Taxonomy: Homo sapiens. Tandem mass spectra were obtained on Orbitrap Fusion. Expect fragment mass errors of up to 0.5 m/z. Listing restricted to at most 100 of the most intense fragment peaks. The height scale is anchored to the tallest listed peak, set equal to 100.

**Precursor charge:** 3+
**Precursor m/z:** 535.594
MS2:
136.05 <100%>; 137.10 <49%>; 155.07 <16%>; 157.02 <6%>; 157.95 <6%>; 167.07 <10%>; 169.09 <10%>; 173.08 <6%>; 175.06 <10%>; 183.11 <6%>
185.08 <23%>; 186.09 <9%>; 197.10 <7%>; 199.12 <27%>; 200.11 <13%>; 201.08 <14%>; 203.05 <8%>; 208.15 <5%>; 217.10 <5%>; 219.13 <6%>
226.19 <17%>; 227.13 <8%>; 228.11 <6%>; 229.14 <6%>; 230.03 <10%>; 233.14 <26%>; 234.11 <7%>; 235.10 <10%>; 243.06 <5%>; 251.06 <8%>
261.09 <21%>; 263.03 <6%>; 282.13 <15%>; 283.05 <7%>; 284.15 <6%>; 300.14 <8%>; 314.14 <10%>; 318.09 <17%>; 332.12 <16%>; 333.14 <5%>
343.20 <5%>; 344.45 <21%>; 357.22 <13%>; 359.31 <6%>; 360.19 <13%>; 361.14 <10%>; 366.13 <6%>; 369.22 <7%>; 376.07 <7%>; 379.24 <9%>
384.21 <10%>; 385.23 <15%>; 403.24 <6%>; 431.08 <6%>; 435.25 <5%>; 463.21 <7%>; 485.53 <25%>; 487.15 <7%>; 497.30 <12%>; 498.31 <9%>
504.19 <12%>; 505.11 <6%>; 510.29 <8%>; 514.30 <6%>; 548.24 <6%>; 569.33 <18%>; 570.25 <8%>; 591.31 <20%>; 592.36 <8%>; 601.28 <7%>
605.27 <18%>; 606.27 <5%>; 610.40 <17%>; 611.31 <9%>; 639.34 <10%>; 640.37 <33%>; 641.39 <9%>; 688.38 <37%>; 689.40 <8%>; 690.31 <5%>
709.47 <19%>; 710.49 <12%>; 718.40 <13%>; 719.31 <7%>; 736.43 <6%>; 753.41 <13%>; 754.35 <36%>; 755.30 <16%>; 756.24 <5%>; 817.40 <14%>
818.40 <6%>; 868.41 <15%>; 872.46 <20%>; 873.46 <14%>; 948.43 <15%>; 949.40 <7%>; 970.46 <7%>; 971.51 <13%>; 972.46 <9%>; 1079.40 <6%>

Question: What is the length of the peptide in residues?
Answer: The peptide is 13 residues long.

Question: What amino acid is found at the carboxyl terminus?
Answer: Lysine, symbol K.

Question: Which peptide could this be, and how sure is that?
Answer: K[Label:13C(6)15N(2)]LEMEDYPSFMAK[Label:13C(6)15N(2)]
Reliability: 99%

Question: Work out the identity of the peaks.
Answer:
- Y immonium, 136.05
- y1, 155.07
- y2-H2O, 208.15
- y2, 226.19
- b2-NH3, 233.14
- y3, 357.22
- b3, 379.24
- y4, 504.19
- b4, 510.29
- y9(2+), 548.24
- y5, 591.31
- y5 13C, 592.36
- b5, 639.34
- y6, 688.38
- y6 13C, 689.40
- b6, 754.35
- b6 13C, 755.30

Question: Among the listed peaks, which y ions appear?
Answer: y1, y2, y3, y4, y5, y6 and y9.

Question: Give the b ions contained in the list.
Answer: b3, b4, b5 and b6.

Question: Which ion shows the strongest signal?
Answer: The identity of the m/z 136.05 peak is Y immonium: the immonium ion of tyrosine.